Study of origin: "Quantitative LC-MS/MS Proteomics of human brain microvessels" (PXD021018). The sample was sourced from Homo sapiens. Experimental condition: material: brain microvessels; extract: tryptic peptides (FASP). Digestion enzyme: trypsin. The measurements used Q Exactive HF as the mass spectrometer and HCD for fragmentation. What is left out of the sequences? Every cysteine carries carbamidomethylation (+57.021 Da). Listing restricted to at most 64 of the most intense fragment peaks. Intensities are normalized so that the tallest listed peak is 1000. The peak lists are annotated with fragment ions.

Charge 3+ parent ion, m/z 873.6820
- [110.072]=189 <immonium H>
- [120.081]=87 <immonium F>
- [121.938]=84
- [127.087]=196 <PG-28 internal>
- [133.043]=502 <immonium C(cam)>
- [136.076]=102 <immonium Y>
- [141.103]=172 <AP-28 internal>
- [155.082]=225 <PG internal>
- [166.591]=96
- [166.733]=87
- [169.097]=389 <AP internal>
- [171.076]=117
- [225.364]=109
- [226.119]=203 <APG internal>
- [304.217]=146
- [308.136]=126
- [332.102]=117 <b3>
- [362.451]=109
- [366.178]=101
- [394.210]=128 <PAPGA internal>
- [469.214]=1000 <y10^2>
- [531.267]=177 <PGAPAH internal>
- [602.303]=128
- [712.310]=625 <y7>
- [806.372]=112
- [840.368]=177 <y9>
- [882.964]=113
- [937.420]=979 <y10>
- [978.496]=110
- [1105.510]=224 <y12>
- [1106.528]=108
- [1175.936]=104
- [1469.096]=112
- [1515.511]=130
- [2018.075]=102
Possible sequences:
* GNCFCYGHASECAPAPGAPAHAEGM (prob. 0.90)
Modifications: only the fixed ones
Theoretical neutral mass: 2618.0195 Da
Error: +1.8 ppm
Explained intensity: 73%
Backbone bonds with an ion: 5 of 24
Protein match: Laminin subunit beta-2 (LAMB2, P55268)
Residues: 281-305
Species: Homo sapiens
Specificity: one end was not made by the enzyme